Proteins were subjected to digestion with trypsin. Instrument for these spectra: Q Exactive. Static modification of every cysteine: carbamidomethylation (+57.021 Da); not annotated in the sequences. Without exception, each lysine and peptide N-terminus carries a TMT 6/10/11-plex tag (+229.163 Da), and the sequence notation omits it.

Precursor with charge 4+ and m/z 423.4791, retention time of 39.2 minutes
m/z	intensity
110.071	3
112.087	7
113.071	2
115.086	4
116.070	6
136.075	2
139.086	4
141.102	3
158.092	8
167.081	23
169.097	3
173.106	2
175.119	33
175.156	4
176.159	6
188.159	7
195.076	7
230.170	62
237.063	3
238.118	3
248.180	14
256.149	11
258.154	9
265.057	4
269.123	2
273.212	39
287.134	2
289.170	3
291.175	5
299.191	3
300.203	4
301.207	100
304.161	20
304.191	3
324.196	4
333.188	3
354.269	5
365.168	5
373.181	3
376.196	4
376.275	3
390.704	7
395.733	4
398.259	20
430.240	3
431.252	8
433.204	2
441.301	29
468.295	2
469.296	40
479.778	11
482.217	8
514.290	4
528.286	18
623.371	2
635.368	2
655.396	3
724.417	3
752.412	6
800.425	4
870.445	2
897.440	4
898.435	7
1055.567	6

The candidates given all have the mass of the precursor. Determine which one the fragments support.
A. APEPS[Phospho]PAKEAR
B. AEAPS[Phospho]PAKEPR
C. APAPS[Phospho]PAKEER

Option C, APAPS[Phospho]PAKEER.

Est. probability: 0.99
Fragment matches: imm. R-17 112.09 | PA-28 internal 141.10 | y1-17 158.09 | PA internal 169.10 | y1 175.12 | cleaved tag 230.17 | PS[Phospho]-28 internal 237.06 | PS[Phospho] internal 265.06 | a1 273.21 | y2-17 287.13 | b1 301.21 | y2 304.16 | y4^2 395.73 | b2 398.26 | y5^2 431.25 | y3 433.20 | a3 441.30 | b3 469.30 | y6^2 479.78 | y7-98^2 514.29 | b5-98 635.37 | PAKE internal 655.40